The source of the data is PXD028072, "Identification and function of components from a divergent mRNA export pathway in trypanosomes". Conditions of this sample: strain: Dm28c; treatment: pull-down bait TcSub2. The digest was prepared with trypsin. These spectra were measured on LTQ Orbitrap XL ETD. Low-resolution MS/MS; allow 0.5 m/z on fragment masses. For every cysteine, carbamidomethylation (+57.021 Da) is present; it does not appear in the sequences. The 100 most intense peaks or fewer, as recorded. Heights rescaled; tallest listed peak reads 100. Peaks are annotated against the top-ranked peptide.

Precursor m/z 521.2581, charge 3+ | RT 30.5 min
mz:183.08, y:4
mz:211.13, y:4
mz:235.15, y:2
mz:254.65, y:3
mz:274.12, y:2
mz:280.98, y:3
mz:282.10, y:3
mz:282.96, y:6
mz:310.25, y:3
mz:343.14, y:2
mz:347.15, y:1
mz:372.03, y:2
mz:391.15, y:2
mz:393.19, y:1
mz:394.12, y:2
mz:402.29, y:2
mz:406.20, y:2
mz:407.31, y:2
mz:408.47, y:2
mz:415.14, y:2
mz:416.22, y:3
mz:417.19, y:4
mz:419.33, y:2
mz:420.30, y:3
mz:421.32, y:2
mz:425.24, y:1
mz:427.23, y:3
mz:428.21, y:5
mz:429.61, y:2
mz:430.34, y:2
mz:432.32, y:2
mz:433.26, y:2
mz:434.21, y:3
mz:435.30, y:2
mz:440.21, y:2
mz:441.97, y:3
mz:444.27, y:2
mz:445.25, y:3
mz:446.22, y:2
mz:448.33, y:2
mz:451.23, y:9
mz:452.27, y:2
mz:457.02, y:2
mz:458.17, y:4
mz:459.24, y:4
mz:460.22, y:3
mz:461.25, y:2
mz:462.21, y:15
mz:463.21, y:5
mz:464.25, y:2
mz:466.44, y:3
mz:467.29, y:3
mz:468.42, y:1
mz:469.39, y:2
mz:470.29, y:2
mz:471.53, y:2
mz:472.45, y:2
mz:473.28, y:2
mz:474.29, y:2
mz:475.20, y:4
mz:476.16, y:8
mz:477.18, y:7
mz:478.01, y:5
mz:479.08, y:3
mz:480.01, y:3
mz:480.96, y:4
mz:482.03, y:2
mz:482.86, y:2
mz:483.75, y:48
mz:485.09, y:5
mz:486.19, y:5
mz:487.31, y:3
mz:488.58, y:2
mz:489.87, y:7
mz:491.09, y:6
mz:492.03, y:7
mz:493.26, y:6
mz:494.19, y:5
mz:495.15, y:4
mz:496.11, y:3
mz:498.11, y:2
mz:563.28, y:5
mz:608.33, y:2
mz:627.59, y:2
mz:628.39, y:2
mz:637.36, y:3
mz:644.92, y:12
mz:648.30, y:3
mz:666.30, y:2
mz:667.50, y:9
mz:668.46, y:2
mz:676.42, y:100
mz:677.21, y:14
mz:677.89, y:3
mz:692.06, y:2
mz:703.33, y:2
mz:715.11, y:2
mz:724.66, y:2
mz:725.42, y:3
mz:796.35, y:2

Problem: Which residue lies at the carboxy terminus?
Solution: Arginine, R.

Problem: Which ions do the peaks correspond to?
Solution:
211.13 b2
274.12 y2
451.23 y12 3+
476.16 y8-NH3 2+ or y8-H2O 2+
483.75 y13 3+
637.36 y5
644.92 b12 2+
667.50 y12-H2O 2+
676.42 y12 2+

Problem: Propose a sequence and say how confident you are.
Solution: LPPGTQESDEPHVR
Posterior probability: 0.99

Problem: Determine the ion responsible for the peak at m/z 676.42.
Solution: m/z 676.42 is assigned as y12 2+, that is, the last 12 residues (PGTQESDEPHVR), charge 2+.